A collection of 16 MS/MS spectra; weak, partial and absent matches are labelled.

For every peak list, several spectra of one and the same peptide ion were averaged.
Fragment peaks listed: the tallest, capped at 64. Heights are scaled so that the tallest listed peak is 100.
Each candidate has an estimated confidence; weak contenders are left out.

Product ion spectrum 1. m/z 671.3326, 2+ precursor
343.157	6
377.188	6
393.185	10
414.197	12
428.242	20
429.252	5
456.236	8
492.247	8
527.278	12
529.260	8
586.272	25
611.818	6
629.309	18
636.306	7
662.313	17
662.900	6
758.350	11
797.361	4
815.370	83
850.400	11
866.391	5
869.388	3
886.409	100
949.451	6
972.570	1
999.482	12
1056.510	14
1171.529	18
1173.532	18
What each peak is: 393.185 is y3, 492.247 is y4, 629.309 is y5, 758.350 is y6, 815.370 is y7, 886.409 is y8, 999.482 is y9, 1056.510 is y10, 1171.529 is y11, 586.272 is y11++, 343.157 is b4, 456.236 is b5, 527.278 is b6, 850.400 is b9, 949.451 is b10, 797.361 is y7-H2O, 869.388 is y8-NH3, 428.242 is a5, 662.313 is parent-H2O++, 429.252 is a5 isotope
Suggested sequence: AVDGIAGEHVSMR - 99%
Chemical formula: C55H92N18O19S
Monoisotopic mass: 1340.6507 Da

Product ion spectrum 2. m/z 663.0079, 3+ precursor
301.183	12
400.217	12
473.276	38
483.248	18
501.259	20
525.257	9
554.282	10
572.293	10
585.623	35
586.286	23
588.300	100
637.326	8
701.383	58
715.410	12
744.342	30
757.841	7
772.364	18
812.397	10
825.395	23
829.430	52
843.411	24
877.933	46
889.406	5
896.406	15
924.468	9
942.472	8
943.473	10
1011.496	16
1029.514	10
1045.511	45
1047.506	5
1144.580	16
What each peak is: 473.276 is y5, 588.300 is y6, 701.383 is y7, 829.430 is y8, 1045.511 is y10, 1144.580 is y11, 400.217 is b5, 501.259 is b6, 572.293 is b7, 744.342 is b9, 843.411 is b10, 942.472 is b11, 1029.514 is b12, 483.248 is b6-H2O, 554.282 is b7-H2O, 825.395 is b10-H2O, 924.468 is b11-H2O, 1011.496 is b12-H2O, 943.473 is b11 isotope
Suggested sequence: ASAVATAGDVVSEQLDAVAGR - 99%
Chemical formula: C82H139N25O32
Monoisotopic mass: 1986.0018 Da

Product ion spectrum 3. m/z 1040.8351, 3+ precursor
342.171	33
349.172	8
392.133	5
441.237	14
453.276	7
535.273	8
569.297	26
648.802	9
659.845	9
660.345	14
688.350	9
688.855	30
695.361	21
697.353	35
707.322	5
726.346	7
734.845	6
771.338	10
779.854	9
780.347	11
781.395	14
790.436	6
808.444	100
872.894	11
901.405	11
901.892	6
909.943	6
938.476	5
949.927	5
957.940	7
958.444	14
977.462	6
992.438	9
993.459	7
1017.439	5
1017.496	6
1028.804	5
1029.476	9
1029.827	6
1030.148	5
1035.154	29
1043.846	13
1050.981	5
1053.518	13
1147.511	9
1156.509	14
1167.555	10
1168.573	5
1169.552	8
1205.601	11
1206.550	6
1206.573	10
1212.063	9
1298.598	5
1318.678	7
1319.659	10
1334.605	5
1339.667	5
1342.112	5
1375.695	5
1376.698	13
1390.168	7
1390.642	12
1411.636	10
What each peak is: 342.171 is y3, 441.237 is y4, 569.297 is y5, 697.353 is y6, 349.172 is y6++, 938.476 is y8, 1053.518 is y9, 1167.555 is y10, 648.802 is y11++, 1411.636 is y12, 779.854 is y13++, 872.894 is y14++, 901.405 is y15++, 957.940 is y16++, 1050.981 is y18++, 695.361 is b8, 808.444 is b9, 1206.573 is b13, 1319.659 is b14, 1376.698 is b15, 771.338 is y13-NH3++, 790.436 is b9-H2O, 1035.154 is parent-NH3+++, 780.347 is y13++ isotope, 901.892 is y15++ isotope, 958.444 is y16++ isotope, 1168.573 is y10 isotope
Suggested sequence: APIAVGDALPDGQ(+0.98)LGWFDENDQLQQVSVH - 75%; else APIAVGDALPDGQLGWFDEN(+0.98)DQLQQVSVH - 20%

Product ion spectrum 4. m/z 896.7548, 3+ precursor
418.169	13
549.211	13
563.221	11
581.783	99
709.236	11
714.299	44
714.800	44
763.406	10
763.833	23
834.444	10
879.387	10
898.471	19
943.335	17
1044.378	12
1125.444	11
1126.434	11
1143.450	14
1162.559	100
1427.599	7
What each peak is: 763.406 is y7, 834.444 is y8, 1162.559 is y11, 581.783 is y11++, 418.169 is b4, 549.211 is b5, 709.236 is b6, 943.335 is b8, 1044.378 is b9, 1143.450 is b10, 1427.599 is b13, 1125.444 is b10-H2O, 1126.434 is b10-H2O isotope
Suggested sequence: ASC(+57.02)VMC(+57.02)AYTVINGVPAC(+57.02)ASSDLLTK - 90%
Chemical formula: C112H186N30O38S4
Monoisotopic mass: 2687.2427 Da

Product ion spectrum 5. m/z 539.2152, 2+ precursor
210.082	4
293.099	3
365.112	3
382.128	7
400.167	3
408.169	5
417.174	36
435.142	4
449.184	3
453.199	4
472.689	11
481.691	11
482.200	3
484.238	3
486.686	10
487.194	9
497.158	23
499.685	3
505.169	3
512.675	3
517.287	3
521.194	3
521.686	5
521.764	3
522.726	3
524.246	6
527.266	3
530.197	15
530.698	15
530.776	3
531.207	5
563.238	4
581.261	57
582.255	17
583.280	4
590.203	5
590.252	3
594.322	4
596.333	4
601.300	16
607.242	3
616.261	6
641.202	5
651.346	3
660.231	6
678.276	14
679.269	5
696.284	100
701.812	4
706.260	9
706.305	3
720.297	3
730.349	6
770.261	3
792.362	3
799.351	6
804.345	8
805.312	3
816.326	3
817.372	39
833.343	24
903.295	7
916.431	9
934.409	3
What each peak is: 524.246 is y4, 581.261 is y5, 696.284 is y6, 833.343 is y7, 417.174 is y7++, 481.691 is y8++, 382.128 is b3, 497.158 is b4, 641.202 is b6, 903.295 is b8, 563.238 is y5-H2O, 678.276 is y6-H2O, 679.269 is y6-NH3, 816.326 is y7-NH3, 408.169 is y7-H2O++, 472.689 is y8-H2O++, 770.261 is b7-H2O, 530.197 is parent-H2O++, 530.698 is parent-NH3++, 482.200 is y8++ isotope, 531.207 is parent-NH3++ isotope, 582.255 is y5 isotope
Suggested sequence: DEHDGSFDR - 99%
Chemical formula: C43H60N14O19
Monoisotopic mass: 1076.4159 Da

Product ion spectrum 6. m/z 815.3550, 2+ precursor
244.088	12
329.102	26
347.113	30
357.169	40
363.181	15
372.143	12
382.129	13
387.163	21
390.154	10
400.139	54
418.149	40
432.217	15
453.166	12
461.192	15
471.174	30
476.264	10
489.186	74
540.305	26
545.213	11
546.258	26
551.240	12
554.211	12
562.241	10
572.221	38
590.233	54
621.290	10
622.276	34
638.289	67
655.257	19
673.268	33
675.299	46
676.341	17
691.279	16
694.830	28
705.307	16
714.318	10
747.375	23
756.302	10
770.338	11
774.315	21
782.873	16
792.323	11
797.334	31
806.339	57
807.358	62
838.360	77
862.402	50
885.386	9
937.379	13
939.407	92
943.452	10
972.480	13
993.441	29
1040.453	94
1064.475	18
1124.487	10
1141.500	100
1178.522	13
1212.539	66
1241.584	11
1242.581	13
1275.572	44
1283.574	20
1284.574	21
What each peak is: 432.217 is y3, 546.258 is y4, 675.299 is y5, 838.360 is y6, 939.407 is y7, 1040.453 is y8, 1141.500 is y9, 1212.539 is y10, 1283.574 is y11, 714.318 is y13++, 347.113 is b4, 418.149 is b5, 489.186 is b6, 590.233 is b7, 691.279 is b8, 792.323 is b9, 705.307 is y13-H2O++, 329.102 is b4-H2O, 400.139 is b5-H2O, 471.174 is b6-H2O, 572.221 is b7-H2O, 673.268 is b8-H2O, 774.315 is b9-H2O, 937.379 is b10-H2O, 390.154 is a5, 461.192 is a6, 562.241 is a7, 806.339 is parent-H2O++, 244.088 is int. EN, 1284.574 is y11 isotope
Suggested sequence: DSGSAATTTYENYLH - 99%
Chemical formula: C69H100N18O28
Monoisotopic mass: 1628.6954 Da

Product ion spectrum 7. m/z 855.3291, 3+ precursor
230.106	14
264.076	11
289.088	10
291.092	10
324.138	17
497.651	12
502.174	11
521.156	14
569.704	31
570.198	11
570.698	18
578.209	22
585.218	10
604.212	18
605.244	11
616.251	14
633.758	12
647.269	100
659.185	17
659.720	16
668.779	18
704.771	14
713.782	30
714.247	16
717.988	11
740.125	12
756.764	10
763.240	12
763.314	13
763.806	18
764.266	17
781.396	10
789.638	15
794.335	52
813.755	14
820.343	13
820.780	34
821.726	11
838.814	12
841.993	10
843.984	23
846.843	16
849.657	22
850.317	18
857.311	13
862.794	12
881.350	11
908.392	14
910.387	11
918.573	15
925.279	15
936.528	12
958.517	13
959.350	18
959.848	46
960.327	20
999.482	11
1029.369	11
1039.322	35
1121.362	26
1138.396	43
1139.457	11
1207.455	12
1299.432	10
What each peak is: 647.269 is y6, 324.138 is y6++, 794.335 is y7, 908.392 is y8, 633.758 is y11++, 713.782 is y12++, 763.314 is y13++, 820.343 is y14++, 925.279 is b8, 1039.322 is b9, 1138.396 is b10, 704.771 is y12-H2O++, 846.843 is y15-H2O++, 1121.362 is b10-NH3, 264.076 is a2, 763.806 is y13++ isotope
Suggested sequence: C(+57.02)MSSNNC(+57.02)ANVC(+57.02)QTENFPGGEC(+57.02)K - 90%
Chemical formula: C98H154N32O39S5
Monoisotopic mass: 2562.9654 Da

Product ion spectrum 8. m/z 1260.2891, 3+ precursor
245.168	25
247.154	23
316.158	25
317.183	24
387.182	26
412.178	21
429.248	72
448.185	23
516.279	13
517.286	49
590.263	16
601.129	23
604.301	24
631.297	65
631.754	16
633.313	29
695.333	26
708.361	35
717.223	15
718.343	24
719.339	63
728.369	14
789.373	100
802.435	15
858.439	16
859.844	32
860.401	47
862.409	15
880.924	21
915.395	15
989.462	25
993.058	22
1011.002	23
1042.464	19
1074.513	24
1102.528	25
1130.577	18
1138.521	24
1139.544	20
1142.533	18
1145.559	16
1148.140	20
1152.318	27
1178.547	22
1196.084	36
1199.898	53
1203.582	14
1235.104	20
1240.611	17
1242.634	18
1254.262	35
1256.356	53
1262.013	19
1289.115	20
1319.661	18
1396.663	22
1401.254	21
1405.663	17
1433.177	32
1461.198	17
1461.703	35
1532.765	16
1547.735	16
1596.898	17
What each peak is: 317.183 is y3, 517.286 is y5, 604.301 is y6, 718.343 is y7, 789.373 is y8, 860.401 is y9, 989.462 is y10, 1102.528 is y11, 1203.582 is y12, 695.333 is y13++, 1319.661 is y24++, 1433.177 is y26++, 316.158 is b3, 429.248 is b4, 516.279 is b5, 631.297 is b6, 728.369 is b7, 1042.464 is b10, 1240.611 is b12, 1074.513 is b20++, 1130.577 is b21-NH3++, 1254.262 is parent-H2O+++, 412.178 is int. PDAQ
Suggested sequence: ALMLSDPDAQVVANC(+57.02)LHALQEIWTLEAANSEAAAR - 99%
Chemical formula: C162H260N46O54S2
Monoisotopic mass: 3777.8454 Da

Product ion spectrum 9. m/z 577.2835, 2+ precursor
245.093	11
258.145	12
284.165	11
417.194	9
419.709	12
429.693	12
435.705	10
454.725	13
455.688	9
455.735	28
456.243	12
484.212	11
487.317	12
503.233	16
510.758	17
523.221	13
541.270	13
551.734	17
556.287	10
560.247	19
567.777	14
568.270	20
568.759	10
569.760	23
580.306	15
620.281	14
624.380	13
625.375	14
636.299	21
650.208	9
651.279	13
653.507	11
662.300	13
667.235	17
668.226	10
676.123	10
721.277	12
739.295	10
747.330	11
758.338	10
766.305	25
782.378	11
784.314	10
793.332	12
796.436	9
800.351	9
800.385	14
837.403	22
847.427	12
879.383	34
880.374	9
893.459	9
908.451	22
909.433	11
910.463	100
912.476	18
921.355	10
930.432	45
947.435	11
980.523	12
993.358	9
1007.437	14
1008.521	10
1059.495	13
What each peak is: 487.317 is y4, 624.380 is y5, 910.463 is y8, 455.735 is y8++, 667.235 is b6, 766.305 is b7, 879.383 is b8, 1007.437 is b9, 258.145 is y2-NH3, 650.208 is b6-NH3, 568.270 is parent-H2O++, 568.759 is parent-NH3++, 456.243 is y8++ isotope, 668.226 is b6 isotope, 880.374 is b8 isotope
Suggested sequence: DQNGN(+0.98)HVIQK - 70%; else DQN(+0.98)GNHVIQK - 30%

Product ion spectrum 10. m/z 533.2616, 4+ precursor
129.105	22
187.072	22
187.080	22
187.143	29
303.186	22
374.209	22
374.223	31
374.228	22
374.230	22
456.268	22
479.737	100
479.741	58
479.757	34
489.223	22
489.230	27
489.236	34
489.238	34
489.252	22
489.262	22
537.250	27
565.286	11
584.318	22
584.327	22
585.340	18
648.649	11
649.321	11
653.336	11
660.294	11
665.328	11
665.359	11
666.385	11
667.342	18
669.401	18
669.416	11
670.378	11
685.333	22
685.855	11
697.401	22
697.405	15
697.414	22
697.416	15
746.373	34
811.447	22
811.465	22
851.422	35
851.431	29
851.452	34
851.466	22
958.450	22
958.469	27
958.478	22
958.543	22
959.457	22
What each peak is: 303.186 is y3, 374.209 is y4, 489.238 is y5, 746.373 is y7, 958.450 is y9, 479.737 is y9++, 537.250 is y10++, 660.294 is y12++, 648.649 is y17+++, 187.072 is b2, 456.268 is b4, 584.318 is b5, 697.401 is b6, 811.447 is b7, 958.478 is b8, 479.741 is b8++, 669.401 is a6
Suggested sequence: DAIRQLNM(+15.99)VDPDEKDAAGR - 99%
Chemical formula: C86H144N28O33S
Monoisotopic mass: 2129.0171 Da

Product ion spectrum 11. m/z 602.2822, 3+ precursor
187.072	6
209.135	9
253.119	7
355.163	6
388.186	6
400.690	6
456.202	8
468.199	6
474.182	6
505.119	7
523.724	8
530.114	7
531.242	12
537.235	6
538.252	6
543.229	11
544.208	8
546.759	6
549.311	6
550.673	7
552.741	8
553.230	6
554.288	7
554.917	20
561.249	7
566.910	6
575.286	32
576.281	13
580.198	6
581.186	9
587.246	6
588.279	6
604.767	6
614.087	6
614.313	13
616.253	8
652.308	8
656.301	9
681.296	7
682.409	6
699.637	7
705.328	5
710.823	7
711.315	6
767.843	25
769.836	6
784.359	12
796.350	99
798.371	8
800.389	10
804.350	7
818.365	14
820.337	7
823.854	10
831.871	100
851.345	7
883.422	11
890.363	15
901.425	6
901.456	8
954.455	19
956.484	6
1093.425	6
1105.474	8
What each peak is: 656.301 is y5, 784.359 is y6, 883.422 is y7, 954.455 is y8, 710.823 is y12++, 767.843 is y14++, 796.350 is y15++, 531.242 is y15+++, 831.871 is y16++, 554.917 is y16+++, 851.345 is b10, 187.072 is int. GE, 711.315 is y12++ isotope
Suggested sequence: AAAGGGEAEHAVQQHSER - 90%
Chemical formula: C72H113N27O28
Monoisotopic mass: 1803.8248 Da

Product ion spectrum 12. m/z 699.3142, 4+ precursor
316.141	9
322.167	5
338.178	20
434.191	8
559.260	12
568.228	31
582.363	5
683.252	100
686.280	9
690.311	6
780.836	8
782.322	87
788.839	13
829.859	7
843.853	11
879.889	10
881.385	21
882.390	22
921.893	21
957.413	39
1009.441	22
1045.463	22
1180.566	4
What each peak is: 338.178 is y2, 568.228 is y4, 683.252 is y5, 782.322 is y6, 881.385 is y7, 1009.441 is y9, 316.141 is b3, 843.853 is b14++, 921.893 is b16++, 957.413 is b17++, 882.390 is y7 isotope
Suggested sequence: DTVMTIWHYHGGC(+57.02)QVGAVVDDDYR - 90%
Chemical formula: C121H176N34O39S2
Monoisotopic mass: 2793.2275 Da

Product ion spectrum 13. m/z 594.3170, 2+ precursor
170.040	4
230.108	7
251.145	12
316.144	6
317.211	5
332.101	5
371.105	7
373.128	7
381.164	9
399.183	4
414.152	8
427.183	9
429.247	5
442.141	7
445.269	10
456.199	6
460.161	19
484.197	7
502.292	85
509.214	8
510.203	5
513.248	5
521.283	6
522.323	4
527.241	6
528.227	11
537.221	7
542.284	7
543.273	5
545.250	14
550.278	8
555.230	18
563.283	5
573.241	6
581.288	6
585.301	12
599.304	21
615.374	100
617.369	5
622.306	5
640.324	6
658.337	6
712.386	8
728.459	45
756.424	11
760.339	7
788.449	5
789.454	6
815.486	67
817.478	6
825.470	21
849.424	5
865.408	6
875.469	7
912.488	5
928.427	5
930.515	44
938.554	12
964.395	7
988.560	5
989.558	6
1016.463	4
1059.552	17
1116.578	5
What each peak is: 317.211 is y3, 445.269 is y4, 502.292 is y5, 615.374 is y6, 728.459 is y7, 815.486 is y8, 930.515 is y9, 1059.552 is y10, 1116.578 is y11, 373.128 is b4, 460.161 is b5, 573.241 is b6, 928.427 is b10, 912.488 is y9-H2O, 521.283 is y10-H2O++, 550.278 is y11-NH3++, 555.230 is b6-H2O, 230.108 is a3, 545.250 is a6, 585.301 is parent-H2O++, 316.144 is int. DSI, 332.101 is int. EDS
Suggested sequence: AGEDSILGQGLK - 99%
Chemical formula: C50H86N14O19
Monoisotopic mass: 1186.6194 Da

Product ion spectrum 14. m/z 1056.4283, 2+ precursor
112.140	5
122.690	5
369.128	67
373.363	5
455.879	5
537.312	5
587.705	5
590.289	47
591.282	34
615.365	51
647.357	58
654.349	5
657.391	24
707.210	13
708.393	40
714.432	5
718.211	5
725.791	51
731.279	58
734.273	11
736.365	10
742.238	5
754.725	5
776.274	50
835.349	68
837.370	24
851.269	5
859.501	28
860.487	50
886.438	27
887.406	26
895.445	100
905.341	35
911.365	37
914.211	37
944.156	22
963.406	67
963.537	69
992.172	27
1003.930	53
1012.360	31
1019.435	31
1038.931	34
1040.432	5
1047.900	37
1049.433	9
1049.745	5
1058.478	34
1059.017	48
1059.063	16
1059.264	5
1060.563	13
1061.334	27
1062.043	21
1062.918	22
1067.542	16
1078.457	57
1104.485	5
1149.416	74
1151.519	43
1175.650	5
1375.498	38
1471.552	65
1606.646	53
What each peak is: 590.289 is y4, 835.349 is y6, 963.406 is y8, 1078.457 is y9, 1606.646 is y13, 369.128 is b3, 734.273 is b6, 1149.416 is b9, 1047.900 is parent-NH3++, 591.282 is y4 isotope
Suggested sequence: C(+57.02)AHHNNHYDGAMNFMHR - 90%
Chemical formula: C87H122N32O25S3
Monoisotopic mass: 2110.8421 Da

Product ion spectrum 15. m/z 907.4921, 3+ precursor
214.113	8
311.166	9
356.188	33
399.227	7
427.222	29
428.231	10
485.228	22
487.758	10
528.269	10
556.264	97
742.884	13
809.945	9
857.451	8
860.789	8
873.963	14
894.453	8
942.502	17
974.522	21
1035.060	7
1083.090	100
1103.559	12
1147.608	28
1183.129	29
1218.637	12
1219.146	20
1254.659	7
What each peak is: 974.522 is y9, 487.758 is y9++, 1103.559 is y10, 742.884 is y14++, 857.451 is y16++, 942.502 is y18++, 1083.090 is y21++, 1147.608 is y22++, 1183.129 is y23++, 1218.637 is y24++, 214.113 is b3, 356.188 is b5, 427.222 is b6, 556.264 is b7, 894.453 is b11, 873.963 is b19++, 399.227 is a6, 528.269 is a7, 428.231 is b6 isotope, 1219.146 is y24++ isotope
Suggested sequence: AAAAAAEPALGLTKPNAVEPPQVTFSAK - 90%
Chemical formula: C122H198N32O38
Monoisotopic mass: 2719.4545 Da

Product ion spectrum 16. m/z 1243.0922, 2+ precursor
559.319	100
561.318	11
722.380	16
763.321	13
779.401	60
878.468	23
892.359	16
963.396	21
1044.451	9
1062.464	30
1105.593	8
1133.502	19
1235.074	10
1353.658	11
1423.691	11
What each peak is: 559.319 is y5, 722.380 is y6, 779.401 is y7, 878.468 is y8, 1105.593 is y10, 1423.691 is y13, 763.321 is b7, 892.359 is b8, 963.396 is b9, 1062.464 is b10, 1133.502 is b11, 1044.451 is b10-H2O
Suggested sequence: AC(+57.02)VTTTEEAVASC(+57.02)QVVGYPAMIK - 90%
Chemical formula: C105H173N27O36S3
Monoisotopic mass: 2484.1699 Da

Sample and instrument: The specimen is from Zea mays. Peptides were fragmented with CID.